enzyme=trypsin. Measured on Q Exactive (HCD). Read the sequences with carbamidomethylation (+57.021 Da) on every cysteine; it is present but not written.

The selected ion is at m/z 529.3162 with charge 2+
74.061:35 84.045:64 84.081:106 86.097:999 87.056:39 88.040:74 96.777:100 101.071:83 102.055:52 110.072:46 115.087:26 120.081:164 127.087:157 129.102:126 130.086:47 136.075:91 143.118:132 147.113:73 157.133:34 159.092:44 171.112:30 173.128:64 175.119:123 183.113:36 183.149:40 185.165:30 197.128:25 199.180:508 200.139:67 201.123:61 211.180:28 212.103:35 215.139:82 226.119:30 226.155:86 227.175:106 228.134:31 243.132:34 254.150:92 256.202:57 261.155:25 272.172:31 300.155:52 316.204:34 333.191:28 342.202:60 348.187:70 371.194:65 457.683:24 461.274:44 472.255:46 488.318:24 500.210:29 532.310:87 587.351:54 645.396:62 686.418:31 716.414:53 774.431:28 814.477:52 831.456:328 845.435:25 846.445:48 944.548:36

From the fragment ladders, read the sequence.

Precursor: m/z 529.3162; charge: 2+; neutral mass: 1056.618 Da.

Start at 19.018 (water plus a proton) and follow the y series from the C-terminus:
y1 147.113: +128.095 = K
y? 348.187: +201.074 = a gap, perhaps N + S
y? 461.274: +113.087 = L/I
y? 532.310: +71.036 = A
y? 645.396: +113.086 = L/I
y? 831.456: +186.060 = a gap, perhaps W, or A + D, or E + G
y? 944.548: +113.092 = L/I
Spacing between the final y ion and MH+: 113.08 = L/I

b series, N-terminal residue first, counted from a proton (1.007):
b2 227.175: +226.168 = maybe L/I + L/I
b3 342.202: +115.027 = D

Between the cleavages of b 342.202 and y 645.396, by the precursor mass: 71.03 = A

The steps fix LLDALAL<201.074>K, where a mass stands for residues that they leave open. Read L as L or I.

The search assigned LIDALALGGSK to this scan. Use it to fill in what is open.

The gap of 201.074 is GGS, calculated 201.075.
Peptide mass: 1056.618 Da (calculated).

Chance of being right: 99%
Fragment ions: y1 at 147.113; y4 at 348.187; y5 at 461.274; y6 at 532.310; y7 at 645.396; y9 at 831.456; y10 at 944.548; b2 at 227.175; b3 at 342.202; y1-H2O at 129.102; y1-NH3 at 130.086; a2 at 199.180; LG-CO internal at 143.118; LG internal at 171.112; LGG internal at 228.134; IDA internal at 300.155; DALA internal at 371.194; imm K-NH3 at 84.081; imm L/I at 86.097; imm D at 88.040